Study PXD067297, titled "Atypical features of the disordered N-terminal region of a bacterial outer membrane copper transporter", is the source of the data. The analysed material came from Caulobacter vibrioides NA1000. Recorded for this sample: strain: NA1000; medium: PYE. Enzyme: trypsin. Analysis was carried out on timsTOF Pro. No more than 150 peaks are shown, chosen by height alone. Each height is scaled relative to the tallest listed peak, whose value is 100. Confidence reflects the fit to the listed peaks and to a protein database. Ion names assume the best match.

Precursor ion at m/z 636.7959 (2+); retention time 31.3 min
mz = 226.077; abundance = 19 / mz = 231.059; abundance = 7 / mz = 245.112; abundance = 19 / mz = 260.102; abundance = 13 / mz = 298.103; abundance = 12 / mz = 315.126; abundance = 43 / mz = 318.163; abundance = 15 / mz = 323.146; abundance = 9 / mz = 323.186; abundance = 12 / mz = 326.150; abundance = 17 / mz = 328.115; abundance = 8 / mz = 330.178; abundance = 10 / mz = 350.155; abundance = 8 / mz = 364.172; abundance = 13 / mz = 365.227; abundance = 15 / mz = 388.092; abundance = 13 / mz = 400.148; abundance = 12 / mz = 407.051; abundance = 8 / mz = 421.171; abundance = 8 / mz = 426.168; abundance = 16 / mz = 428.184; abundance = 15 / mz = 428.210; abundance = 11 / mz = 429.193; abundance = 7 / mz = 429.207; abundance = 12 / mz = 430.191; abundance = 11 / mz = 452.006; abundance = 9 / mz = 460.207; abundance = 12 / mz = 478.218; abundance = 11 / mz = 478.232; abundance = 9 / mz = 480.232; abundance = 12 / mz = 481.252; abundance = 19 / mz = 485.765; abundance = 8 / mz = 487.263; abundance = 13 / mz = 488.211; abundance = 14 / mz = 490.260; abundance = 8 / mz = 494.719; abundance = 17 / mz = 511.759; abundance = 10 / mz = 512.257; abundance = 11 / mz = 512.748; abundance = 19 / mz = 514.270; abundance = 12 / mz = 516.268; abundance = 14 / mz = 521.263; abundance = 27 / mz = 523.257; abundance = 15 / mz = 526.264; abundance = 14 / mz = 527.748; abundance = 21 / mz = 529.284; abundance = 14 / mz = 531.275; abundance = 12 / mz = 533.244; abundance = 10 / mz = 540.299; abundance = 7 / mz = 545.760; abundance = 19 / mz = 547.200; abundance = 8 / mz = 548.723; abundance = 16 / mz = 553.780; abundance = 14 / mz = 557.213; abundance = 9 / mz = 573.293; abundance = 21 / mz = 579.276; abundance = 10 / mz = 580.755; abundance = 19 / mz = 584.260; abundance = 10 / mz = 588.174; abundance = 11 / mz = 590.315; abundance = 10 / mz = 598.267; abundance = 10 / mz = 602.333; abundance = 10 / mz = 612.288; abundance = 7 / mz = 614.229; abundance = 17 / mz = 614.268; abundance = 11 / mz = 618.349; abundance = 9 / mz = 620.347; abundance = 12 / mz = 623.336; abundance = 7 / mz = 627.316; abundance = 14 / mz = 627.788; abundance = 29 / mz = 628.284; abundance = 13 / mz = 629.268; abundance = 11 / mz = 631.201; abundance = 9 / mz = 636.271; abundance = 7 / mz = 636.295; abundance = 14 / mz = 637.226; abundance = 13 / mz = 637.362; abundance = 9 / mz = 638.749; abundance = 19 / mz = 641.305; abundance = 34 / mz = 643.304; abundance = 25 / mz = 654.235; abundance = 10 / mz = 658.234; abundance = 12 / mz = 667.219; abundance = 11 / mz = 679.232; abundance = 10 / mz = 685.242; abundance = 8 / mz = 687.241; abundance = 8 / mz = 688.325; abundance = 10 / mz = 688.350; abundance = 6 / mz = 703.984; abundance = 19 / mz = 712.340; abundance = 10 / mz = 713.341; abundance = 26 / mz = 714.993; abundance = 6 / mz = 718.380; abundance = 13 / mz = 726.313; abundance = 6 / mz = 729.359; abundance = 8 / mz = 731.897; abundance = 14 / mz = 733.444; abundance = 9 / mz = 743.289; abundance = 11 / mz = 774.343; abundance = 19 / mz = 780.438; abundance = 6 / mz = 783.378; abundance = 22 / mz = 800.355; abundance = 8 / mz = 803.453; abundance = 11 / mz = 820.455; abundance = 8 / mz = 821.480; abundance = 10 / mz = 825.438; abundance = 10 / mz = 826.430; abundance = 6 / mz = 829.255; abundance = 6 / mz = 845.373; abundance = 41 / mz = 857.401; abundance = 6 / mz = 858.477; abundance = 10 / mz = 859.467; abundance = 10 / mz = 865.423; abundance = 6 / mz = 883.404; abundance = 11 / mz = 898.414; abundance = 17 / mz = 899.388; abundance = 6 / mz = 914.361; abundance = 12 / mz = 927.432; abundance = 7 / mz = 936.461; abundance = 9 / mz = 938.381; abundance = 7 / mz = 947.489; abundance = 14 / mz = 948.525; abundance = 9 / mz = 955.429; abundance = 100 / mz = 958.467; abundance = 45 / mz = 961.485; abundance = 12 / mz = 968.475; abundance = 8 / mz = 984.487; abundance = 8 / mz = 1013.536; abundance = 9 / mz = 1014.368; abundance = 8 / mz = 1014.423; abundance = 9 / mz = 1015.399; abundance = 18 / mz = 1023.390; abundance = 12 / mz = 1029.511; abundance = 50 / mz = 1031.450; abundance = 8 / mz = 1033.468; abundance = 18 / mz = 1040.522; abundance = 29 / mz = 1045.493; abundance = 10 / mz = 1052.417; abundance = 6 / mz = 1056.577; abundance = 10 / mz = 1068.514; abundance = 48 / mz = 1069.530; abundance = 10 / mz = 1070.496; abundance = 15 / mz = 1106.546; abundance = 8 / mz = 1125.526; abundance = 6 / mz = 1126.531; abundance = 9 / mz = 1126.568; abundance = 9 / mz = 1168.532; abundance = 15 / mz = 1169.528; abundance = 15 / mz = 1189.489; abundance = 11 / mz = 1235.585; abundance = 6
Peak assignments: 318.163 [y3], 774.343 [y7], 845.373 [y8], 958.467 [y9], 1029.511 [y10], 315.126 [b3], 428.210 [b4], 783.378 [b7], 898.414 [b8], 955.429 [b9], 478.218 [b9^2], 1068.514 [b10], 1125.526 [b11], 298.103 [b3-NH3], 927.432 [a9], 1040.522 [a10], 627.788 [p-H2O^2], 628.284 [p-H2O^2+i]
Putative peptide: NEAIAHFDGIGE 99%
Modifications: none
Molecular formula: C55H81N15O20
Calculated mass: 1271.5782 Da
Error: -0.8 ppm
Explained intensity: 25%
Protein match: Threonine--tRNA ligase (thrS, B8GZS7)
Protein positions: 147-158
Observed mass: 1271.577 Da